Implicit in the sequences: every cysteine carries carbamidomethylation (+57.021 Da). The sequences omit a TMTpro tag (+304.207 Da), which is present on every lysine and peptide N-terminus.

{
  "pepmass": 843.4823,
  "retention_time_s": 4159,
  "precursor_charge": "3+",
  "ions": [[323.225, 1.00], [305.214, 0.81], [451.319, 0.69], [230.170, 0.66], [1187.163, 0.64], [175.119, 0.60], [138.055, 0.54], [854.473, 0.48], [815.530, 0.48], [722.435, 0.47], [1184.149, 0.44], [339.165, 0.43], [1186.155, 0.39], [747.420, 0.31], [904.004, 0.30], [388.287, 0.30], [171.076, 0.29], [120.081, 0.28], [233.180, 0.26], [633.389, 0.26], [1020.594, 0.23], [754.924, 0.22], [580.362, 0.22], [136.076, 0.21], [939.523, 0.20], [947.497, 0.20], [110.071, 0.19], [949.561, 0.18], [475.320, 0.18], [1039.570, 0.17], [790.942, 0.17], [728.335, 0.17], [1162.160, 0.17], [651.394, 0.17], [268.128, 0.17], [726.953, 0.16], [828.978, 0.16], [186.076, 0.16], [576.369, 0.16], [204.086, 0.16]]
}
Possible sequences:
* EALEEAEKAQVAAEK: 0.99
PTMs: only the fixed ones
Chemical formula: C92[13C]21H189N21[15N]6O36
Theoretical neutral mass: 2527.4315 Da
Share of listed intensity explained: 38%
Bond coverage: 10 of 14
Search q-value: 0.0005
Observed mass: 2527.425 Da
Stretches of unproven order: E1-E4, E5-A6
Peak identities: 305.21 [tag ion]; 451.32 [y1]; 580.36 [y2]; 633.39 [y3-H2O]; 651.39 [y3]; 722.44 [y4]; 726.95 [y8(2+)]; 747.42 [b4]; 754.92 [b8(2+)]; 854.47 [b10(2+)]; 904.00 [b11(2+)]; 939.52 [b12(2+)]; 947.50 [b6]; 949.56 [y6]; 1020.59 [y7]; 1039.57 [b14(2+)]

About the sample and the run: The specimen is from Homo sapiens. Proteolysis: trypsin. Acquisition: HCD on Orbitrap Exploris 480.